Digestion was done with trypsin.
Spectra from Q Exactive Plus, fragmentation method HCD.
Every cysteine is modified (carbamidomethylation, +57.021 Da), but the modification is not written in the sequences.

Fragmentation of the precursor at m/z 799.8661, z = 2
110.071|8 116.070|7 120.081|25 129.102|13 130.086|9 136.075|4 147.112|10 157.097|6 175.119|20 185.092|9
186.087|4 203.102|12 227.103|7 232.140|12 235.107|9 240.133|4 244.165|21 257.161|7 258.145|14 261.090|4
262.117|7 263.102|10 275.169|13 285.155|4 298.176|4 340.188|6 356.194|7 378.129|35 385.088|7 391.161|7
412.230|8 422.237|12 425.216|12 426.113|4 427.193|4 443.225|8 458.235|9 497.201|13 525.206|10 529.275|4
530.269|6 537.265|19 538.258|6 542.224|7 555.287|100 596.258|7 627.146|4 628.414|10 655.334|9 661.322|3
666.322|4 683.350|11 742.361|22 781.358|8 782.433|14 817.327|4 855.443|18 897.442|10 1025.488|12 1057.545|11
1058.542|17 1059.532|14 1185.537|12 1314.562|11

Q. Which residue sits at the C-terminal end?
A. Residue: arginine (R).

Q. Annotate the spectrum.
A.
y1: 175.119
y2: 232.140
y4: 458.235
y5: 555.287
y6: 683.350
y8: 897.442
y9: 1025.488
y10: 1185.537
y11: 1314.562
b2: 157.097
b3: 285.155
y5-17: 538.258
y6-17: 666.322
a2: 129.102
a3: 257.161
VQPP internal: 422.237

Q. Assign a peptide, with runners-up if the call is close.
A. VGQECQDVQPPEGR
Confidence: very high, 99%

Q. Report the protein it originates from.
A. Pleckstrin homology domain-containing family B member 1 (Plekhb1, Q9QYE9), residues 77 to 90.

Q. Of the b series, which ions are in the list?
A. b2 and b3.

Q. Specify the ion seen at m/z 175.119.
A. m/z 175.119, ion y1, the last residue (R), charge 1+.